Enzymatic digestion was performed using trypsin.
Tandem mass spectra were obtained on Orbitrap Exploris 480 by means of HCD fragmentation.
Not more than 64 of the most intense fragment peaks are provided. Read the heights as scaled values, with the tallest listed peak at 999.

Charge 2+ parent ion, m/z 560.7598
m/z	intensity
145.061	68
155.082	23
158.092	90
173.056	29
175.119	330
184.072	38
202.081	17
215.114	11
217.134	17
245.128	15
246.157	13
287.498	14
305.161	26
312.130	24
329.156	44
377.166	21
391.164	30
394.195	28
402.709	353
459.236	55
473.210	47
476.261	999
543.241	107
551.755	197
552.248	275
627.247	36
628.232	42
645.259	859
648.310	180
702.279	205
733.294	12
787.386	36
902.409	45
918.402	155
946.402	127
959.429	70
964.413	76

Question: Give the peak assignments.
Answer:
175.119  y1 +R
476.261  y4 +GPF
648.310  y6 +GD
402.709  y7^2 +R
145.061  b2 +GS
202.081  b3 +G
473.210  b5 +DR
645.259  b7 +GD
702.279  b8 +G
946.402  b10 +PF
158.092  y1-NH3
305.161  y2-NH3
459.236  y4-NH3
787.386  y7-NH3
394.195  y7-NH3^2
902.409  y8-NH3
959.429  y9-NH3
184.072  b3-H2O
627.247  b7-H2O
628.232  b7-NH3
391.164  b9-H2O^2
918.402  a10
551.755  precursor-H2O^2
552.248  precursor-NH3^2
155.082  int GP
173.056  int GD
217.134  int PF-CO
245.128  int PF
329.156  int GDR

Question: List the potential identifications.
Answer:
1. GSGDRGDGPFR - 99%

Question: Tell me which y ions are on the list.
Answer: y1, y4, y6 and y7.

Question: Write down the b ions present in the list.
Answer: b2, b3, b5, b7, b8 and b10.

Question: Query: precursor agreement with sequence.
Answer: The calculated m/z comes out at 560.7601, for an error of -0.6 ppm.